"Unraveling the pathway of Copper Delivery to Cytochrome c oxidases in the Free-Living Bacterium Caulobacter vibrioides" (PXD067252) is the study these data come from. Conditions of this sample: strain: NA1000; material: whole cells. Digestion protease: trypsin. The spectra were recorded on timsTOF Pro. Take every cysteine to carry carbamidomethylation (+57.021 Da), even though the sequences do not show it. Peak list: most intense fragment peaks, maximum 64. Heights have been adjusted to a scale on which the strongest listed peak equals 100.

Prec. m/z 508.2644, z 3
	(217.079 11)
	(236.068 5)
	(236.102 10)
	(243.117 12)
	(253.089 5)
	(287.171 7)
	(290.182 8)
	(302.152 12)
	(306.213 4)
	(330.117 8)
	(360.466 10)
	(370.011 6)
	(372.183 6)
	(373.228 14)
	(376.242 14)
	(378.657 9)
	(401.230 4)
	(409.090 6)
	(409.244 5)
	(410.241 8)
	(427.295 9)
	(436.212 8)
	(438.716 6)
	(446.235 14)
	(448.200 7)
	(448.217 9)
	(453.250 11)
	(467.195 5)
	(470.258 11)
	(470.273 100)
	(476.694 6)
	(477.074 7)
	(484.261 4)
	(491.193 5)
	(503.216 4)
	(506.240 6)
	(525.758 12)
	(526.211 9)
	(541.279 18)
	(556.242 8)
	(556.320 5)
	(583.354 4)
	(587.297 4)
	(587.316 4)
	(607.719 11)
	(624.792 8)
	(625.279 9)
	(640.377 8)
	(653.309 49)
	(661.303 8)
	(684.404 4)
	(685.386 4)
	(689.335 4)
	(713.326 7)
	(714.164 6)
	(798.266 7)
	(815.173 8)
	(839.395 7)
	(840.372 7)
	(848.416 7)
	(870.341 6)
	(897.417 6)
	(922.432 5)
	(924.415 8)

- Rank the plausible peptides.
  DHPFGVWTLPPTR
Probability: 99%

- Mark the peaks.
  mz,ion
253.09,b2
302.15,internal PFG
409.24,internal TLPP
453.25,y4-NH3
470.27,y4
583.35,y5
587.30,internal PFGVW
587.32,y10^2
653.31,b6
684.40,y6
839.40,b7
922.43,b8-H2O